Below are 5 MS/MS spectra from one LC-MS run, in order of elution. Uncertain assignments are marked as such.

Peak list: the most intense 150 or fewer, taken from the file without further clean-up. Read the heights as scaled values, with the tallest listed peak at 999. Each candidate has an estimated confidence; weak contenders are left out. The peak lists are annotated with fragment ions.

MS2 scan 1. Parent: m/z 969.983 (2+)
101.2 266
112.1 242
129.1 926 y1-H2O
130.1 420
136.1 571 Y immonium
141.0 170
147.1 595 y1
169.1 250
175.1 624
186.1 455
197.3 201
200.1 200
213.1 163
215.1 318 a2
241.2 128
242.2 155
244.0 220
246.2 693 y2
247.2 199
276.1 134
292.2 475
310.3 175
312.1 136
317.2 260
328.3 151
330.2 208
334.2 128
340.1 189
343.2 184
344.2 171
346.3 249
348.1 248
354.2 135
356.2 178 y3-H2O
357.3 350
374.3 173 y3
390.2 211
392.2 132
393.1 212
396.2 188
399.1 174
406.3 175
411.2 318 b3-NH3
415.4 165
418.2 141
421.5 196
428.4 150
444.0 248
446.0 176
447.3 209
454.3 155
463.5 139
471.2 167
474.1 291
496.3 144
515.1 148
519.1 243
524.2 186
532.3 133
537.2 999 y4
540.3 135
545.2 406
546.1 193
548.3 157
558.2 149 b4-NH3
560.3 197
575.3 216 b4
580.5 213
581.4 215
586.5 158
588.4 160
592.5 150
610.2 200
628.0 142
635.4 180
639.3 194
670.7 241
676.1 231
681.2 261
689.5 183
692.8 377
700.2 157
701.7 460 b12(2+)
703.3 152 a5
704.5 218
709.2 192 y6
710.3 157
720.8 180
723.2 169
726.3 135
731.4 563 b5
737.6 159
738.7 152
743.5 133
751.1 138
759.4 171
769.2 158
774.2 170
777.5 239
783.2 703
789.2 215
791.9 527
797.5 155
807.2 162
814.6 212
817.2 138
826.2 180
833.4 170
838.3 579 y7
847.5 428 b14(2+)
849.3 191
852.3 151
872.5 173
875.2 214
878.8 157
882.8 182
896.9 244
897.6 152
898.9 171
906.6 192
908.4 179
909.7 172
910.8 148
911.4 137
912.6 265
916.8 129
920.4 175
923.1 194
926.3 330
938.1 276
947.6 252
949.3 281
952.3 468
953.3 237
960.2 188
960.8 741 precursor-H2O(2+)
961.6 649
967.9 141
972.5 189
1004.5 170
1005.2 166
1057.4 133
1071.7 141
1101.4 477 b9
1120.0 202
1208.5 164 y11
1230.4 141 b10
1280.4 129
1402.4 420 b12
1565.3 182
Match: EIK[+57.0215]FRPGTDEGDYQVK [moderate, 65%]; or [+57.0215]-EIKFRPGTDEGDYQVK [very weak, 5%]

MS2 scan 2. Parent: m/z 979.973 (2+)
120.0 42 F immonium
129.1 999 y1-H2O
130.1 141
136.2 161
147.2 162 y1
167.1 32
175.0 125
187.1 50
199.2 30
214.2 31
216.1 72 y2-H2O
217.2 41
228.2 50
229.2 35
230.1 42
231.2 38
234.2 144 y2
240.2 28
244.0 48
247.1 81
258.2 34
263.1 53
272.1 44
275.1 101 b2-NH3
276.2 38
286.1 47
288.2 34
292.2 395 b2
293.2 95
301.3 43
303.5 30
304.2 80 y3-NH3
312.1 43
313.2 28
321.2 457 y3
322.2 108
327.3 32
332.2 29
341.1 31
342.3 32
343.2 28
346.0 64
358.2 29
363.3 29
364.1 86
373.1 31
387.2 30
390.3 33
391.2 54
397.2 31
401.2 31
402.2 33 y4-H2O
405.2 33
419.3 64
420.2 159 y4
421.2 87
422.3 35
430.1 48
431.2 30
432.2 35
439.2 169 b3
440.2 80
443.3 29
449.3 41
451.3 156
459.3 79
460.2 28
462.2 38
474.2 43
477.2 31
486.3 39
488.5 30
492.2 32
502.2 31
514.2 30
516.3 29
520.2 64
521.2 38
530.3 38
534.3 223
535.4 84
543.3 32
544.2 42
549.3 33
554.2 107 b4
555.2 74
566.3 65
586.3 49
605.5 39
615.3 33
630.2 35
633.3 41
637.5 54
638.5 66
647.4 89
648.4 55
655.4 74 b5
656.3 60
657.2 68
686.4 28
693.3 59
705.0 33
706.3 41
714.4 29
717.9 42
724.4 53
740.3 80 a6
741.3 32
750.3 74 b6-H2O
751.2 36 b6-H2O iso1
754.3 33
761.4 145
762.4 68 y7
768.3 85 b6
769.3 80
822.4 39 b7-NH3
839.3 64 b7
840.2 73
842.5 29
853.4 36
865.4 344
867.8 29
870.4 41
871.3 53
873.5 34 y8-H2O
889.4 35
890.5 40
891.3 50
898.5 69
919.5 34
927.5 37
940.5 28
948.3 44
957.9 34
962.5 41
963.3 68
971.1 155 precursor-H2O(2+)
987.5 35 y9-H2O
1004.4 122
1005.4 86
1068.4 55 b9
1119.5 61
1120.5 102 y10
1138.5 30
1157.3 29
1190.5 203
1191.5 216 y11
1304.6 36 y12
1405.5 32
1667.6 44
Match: YKFDTIADNENLN[+0.9840]VSSK [weak, 40%]; or YKFDTIADNEN[+0.9840]LNVSSK [very weak, 30%]; or YKFDTIADN[+0.9840]ENLNVSSK [very weak, 25%]

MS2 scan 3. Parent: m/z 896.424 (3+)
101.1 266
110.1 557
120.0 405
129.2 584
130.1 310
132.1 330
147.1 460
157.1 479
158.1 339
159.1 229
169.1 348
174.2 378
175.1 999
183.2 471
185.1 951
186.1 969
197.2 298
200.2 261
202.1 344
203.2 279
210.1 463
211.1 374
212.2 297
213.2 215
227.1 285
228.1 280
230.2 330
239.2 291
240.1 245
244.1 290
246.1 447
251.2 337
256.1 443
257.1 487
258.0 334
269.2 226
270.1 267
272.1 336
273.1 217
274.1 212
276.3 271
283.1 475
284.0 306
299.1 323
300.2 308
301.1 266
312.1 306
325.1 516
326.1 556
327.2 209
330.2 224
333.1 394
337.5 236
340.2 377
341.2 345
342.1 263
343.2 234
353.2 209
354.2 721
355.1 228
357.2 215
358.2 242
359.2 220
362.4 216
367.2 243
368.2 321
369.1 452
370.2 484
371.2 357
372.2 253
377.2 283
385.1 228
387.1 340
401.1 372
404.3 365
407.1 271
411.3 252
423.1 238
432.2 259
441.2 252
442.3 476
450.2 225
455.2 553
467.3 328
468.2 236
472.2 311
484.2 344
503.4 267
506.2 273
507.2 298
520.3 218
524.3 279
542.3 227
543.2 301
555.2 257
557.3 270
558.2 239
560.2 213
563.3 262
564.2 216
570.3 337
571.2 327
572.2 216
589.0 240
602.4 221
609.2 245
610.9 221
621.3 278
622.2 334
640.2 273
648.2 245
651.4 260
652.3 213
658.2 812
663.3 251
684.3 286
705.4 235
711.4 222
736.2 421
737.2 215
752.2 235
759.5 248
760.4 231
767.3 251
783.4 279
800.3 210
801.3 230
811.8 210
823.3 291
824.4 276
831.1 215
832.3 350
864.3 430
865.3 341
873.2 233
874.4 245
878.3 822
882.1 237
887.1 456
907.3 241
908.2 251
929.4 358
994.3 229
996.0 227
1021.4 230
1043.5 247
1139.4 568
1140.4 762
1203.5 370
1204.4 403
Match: unidentified

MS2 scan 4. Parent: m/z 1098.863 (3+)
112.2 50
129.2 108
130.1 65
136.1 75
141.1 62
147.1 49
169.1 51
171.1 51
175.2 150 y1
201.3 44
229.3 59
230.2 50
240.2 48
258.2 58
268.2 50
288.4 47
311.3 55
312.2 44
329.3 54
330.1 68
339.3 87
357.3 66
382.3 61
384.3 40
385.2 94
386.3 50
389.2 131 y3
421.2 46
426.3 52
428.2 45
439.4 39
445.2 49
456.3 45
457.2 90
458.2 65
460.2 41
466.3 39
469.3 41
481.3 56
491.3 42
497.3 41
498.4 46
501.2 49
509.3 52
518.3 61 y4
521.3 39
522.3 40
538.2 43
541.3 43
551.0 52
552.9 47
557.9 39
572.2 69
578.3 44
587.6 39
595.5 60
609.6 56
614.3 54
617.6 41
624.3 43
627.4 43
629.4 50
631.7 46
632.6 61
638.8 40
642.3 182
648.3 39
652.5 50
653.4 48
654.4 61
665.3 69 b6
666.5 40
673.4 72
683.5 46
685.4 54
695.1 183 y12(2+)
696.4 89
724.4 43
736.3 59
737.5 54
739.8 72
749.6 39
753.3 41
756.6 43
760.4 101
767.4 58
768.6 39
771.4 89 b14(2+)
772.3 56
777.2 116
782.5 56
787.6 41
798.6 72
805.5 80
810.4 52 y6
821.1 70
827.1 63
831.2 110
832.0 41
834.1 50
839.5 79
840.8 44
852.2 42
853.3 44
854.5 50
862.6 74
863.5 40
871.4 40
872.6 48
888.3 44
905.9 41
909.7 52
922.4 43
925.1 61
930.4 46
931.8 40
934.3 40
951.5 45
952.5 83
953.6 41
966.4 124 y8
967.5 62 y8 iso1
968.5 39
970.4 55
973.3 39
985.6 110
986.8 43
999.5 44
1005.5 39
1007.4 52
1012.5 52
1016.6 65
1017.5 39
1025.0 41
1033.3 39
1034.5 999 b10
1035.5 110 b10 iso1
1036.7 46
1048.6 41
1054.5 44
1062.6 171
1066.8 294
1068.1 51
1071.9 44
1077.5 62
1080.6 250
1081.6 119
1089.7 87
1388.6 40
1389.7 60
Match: AKAEQHAANLSC[+57.0215]IM[+15.9949]VTYPSTHGVYEETIR via the M+2 peak [very strong, 98%]
Modified residues: carbamidomethylation on C12 and oxidation on M14 | Molecular formula: C141H222N40O47S2 | Order not fixed by the main ion series: A1-H6, A7-L10, S11-M14, V15-Y17, P18-H21, G22-V23, Y24-E25, T27-I28

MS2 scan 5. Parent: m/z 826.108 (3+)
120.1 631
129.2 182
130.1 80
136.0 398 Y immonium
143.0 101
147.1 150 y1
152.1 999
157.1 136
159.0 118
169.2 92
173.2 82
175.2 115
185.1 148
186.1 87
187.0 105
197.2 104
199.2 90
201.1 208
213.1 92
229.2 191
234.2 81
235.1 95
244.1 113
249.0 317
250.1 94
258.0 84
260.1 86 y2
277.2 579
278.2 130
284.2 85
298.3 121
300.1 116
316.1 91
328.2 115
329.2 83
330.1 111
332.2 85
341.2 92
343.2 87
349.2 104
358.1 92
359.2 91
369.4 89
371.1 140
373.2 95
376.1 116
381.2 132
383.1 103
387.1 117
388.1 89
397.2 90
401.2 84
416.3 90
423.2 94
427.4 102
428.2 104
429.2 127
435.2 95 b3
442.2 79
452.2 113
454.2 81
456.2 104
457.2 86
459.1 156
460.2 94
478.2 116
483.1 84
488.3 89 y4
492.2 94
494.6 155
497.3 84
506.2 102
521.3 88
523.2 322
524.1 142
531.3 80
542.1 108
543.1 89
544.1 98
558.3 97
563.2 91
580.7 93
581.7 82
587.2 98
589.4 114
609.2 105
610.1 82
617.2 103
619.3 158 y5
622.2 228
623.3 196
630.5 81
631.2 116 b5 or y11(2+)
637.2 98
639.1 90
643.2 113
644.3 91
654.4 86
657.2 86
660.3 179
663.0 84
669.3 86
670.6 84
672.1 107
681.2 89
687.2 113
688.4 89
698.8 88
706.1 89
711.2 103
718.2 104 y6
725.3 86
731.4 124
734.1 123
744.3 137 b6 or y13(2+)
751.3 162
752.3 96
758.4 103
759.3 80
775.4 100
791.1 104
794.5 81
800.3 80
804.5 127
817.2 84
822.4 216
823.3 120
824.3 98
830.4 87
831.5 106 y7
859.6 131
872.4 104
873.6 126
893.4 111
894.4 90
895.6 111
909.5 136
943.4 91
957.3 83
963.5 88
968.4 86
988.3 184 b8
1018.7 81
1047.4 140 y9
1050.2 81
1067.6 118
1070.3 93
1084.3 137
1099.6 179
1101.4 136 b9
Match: RYDPVIDELLDVTDLVMLDLK via the M+1 peak [very strong, 98%]
Modified residues: none | Molecular formula: C111H183N25O36S | Order not fixed by the main ion series: R1-D3, P4-E8, L10-V12, T13-D14, L18-D19

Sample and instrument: The sample is from Salmonella phage SPN3US. The sample: material: cells; medium: M9CA medium with glucose. The protein sample was treated with trypsin for digestion. Mass spectrometer used: Orbitrap Fusion Lumos. MS2 resolution: low (0.5 m/z tolerance).